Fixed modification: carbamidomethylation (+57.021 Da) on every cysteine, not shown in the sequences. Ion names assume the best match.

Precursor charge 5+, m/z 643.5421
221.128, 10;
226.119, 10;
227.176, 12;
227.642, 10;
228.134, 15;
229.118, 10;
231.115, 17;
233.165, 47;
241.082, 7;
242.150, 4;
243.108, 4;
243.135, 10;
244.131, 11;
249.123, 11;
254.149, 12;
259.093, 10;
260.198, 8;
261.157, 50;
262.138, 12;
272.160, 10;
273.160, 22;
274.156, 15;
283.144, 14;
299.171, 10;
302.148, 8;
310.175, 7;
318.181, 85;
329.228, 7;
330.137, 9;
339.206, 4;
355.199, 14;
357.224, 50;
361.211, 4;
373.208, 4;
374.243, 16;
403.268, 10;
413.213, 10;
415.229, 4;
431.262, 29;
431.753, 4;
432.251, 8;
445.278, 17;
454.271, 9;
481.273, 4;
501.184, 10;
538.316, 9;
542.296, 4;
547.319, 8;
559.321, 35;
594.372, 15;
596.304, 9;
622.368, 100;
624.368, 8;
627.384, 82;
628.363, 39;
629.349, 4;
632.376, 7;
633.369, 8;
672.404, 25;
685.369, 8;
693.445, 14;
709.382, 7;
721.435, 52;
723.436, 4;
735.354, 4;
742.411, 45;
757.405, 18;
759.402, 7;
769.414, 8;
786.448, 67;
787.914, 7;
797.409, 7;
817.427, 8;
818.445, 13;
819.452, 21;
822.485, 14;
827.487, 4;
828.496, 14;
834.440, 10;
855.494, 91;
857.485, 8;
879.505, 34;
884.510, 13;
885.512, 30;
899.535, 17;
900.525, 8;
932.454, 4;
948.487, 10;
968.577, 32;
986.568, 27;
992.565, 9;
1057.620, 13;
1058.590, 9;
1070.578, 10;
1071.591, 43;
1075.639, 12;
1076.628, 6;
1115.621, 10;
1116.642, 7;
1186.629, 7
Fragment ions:
ion	m/z
y2 +NK	261.157
y3 +I	374.243
y4 +A	445.278
y5 +N	559.321
y6 +L	672.404
y7 +N	786.448
y8 +I	899.535
y9 +S	986.568
b3 +RTV	357.224
b4(2+) +P	227.642
b6 +PA	622.368
b7 +V	721.435
b8 +T	822.485
b9 +G	879.505
b11(2+) +IT	547.319
y2-NH3	244.131
y5-NH3	542.296
y7-NH3	769.414
b11-H2O(2+)	538.316
a3	329.228
a6	594.372
a7	693.445
int. GGQ	243.108
int. AVT-H2O	254.149
int. AVT	272.160
int. LNA	299.171
int. TGIT	373.208
int. NLNA	413.213
Best match: RTVPPAVTGITFLSGGQSEEEASINLNAINK (99%)
Modified residues: none | Chemical formula: C139H229N39O48 | Monoisotopic mass: 3212.6677 Da | Precursor mass error: +2.0 ppm | Backbone bonds with an ion: 15 of 30 | Protein match: Fructose-bisphosphate aldolase A (ALDOA, P04075) | Position in protein: 259-289 | Protein's organism: Homo sapiens | Order not shown by the fragments: R1-V3, P5-A6, I10-T11, F12-A22, N30-K31

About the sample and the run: Organism(s): Homo sapiens. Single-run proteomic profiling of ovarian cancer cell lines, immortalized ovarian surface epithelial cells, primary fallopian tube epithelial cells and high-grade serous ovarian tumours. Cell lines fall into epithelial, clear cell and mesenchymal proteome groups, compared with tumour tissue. The proteins underwent trypsin digestion. Fragmented by HCD.